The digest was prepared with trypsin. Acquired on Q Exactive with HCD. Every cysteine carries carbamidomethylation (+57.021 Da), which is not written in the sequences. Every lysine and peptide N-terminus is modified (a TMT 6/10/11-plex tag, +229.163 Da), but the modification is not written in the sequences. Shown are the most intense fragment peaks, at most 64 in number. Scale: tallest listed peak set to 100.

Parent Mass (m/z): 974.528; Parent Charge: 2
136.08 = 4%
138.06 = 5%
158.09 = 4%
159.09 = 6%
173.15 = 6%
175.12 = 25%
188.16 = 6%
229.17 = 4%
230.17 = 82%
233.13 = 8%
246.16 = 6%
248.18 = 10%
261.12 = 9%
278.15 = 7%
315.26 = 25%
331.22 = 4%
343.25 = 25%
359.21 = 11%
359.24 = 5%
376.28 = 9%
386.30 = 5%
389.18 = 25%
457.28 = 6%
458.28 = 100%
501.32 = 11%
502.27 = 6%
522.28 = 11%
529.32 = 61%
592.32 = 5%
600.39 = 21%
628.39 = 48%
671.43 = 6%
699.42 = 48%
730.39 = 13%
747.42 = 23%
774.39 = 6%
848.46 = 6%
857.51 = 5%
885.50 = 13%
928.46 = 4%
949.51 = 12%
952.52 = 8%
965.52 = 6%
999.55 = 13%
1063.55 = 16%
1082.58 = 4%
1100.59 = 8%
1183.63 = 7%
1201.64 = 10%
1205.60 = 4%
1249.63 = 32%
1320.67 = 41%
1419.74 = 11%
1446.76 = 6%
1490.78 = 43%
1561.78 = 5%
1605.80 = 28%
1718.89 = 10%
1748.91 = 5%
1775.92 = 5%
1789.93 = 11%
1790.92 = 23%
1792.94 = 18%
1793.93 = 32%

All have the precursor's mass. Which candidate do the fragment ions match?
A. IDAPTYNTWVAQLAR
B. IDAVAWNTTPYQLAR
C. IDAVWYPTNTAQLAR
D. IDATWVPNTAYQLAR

Answer: B (IDAVAWNTTPYQLAR).

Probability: 99%
Ions assigned:
m/z 136.08: immonium Y
m/z 158.09: y1-NH3
m/z 159.09: immonium W
m/z 175.12: y1
m/z 230.17: intact tag
m/z 233.13: int(PY-CO)
m/z 246.16: y2
m/z 261.12: int(PY)
m/z 315.26: a1
m/z 343.25: b1
m/z 359.24: y3
m/z 389.18: int(PYQ)
m/z 458.28: b2
m/z 501.32: a3
m/z 502.27: int(PYQL)
m/z 529.32: b3
m/z 600.39: a4
m/z 628.39: b4
m/z 671.43: a5
m/z 699.42: b5
m/z 730.39: y6-NH3
m/z 747.42: y6
m/z 848.46: y7
m/z 857.51: a6
m/z 885.50: b6
m/z 949.51: y8
m/z 965.52: precursor-H2O 2+
m/z 999.55: b7
m/z 1063.55: y9
m/z 1082.58: b8-H2O
m/z 1100.59: b8
m/z 1183.63: b9-H2O
m/z 1201.64: b9
m/z 1249.63: y10
m/z 1320.67: y11
m/z 1419.74: y12
m/z 1490.78: y13
m/z 1605.80: y14